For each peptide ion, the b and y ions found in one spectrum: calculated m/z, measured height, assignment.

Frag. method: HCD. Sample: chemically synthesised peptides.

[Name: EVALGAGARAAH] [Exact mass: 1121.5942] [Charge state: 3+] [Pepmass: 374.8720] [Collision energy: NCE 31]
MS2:
156.077:64.99% <y1>
227.114:8.00% <y2>
229.118:34.01% <b2>
291.659:4.00% <y6^2>
298.151:4.00% <y3>
300.155:6.00% <b3>
327.178:10.00% <y7^2>
355.688:38.99% <y8^2>
412.230:29.00% <y9^2>
413.233:4.00% <b9^2>
447.749:13.00% <y10^2>
448.751:2.00% <b10^2>
454.252:3.00% <y4>
484.270:1.00% <b11^2>
497.283:1.00% <y11^2>
525.289:9.00% <y5>
582.311:36.01% <y6>
653.348:18.01% <y7>
710.369:100.00% <y8>
823.453:10.00% <y9>

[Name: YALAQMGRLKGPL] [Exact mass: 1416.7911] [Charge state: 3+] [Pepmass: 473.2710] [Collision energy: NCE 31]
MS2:
132.102:23.00% <y1>
229.155:29.00% <y2>
235.108:49.00% <b2>
286.176:27.00% <y3>
348.192:3.00% <b3>
414.271:6.00% <y4>
436.263:8.00% <y8^2>
500.292:35.01% <y9^2>
535.811:83.98% <y10^2>
592.353:100.00% <y11^2>
595.329:5.00% <b11^2>
627.871:56.01% <y12^2>
643.856:6.00% <b12^2>
740.478:21.00% <y7>
871.518:27.00% <y8>
999.577:12.00% <y9>
1070.614:9.00% <y10>

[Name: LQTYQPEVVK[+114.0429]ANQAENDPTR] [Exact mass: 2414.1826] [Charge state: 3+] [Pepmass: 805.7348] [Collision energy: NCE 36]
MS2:
175.119:10.00% <y1>
242.150:37.99% <b2>
276.167:2.00% <y2>
343.198:16.00% <b3>
373.219:100.00% <y3>
488.246:10.00% <y4>
506.261:3.00% <b4>
602.289:11.00% <y5>
634.320:2.00% <b5>
679.326:3.00% <y11^2>
728.861:2.00% <y12^2>
731.332:14.00% <y6>
778.395:2.00% <y13^2>
802.369:25.00% <y7>
891.442:5.00% <y15^2>
930.428:11.00% <y8>
1044.470:24.00% <y9>
1115.508:36.01% <y10>
1357.646:22.00% <y11>
1456.714:12.00% <y12>
1555.782:4.00% <y13>
1684.825:2.00% <y14>
1781.878:6.00% <y15>

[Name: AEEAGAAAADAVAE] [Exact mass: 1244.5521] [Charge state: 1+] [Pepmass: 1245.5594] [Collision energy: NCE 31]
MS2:
201.087:23.00% <b2>
330.130:29.00% <b3>
401.167:26.00% <b4>
458.188:18.99% <b5>
529.225:64.01% <b6>
600.262:99.02% <b7>
671.299:100.00% <b8>
742.337:48.00% <b9>
857.364:66.02% <b10>
928.401:35.01% <b11>

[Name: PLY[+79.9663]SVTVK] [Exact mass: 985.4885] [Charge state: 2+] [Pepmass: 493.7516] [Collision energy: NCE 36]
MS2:
147.113:100.00% <y1>
211.144:37.99% <b2>
246.181:35.01% <y2>
347.229:38.99% <y3>
445.225:7.00% <y7^2>
446.297:8.00% <y4>
454.174:83.98% <b3>
533.329:18.01% <y5>
541.206:64.01% <b4>
640.274:32.01% <b5>
741.322:14.00% <b6>
776.359:48.00% <y6>
889.443:48.00% <y7>

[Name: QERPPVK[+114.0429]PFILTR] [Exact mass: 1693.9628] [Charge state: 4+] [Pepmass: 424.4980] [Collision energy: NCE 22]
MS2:
175.119:3.00% <y1>
195.129:6.00% <y3^2>
251.671:3.00% <y4^2>
276.167:24.00% <y2>
354.195:1.00% <b6^2>
373.732:8.00% <y6^2>
389.251:100.00% <y3>
398.552:7.00% <b9^3>
414.210:2.00% <b3>
436.247:7.00% <b10^3>
475.264:1.00% <b7^2>
494.801:6.00% <y7^2>
502.335:26.00% <y4>
522.975:1.00% <y12^3>
544.335:1.00% <y8^2>
592.861:3.00% <y9^2>
597.325:9.00% <b9^2>
649.403:4.00% <y5>
653.867:6.00% <b10^2>
707.383:9.00% <b6>
746.456:12.00% <y6>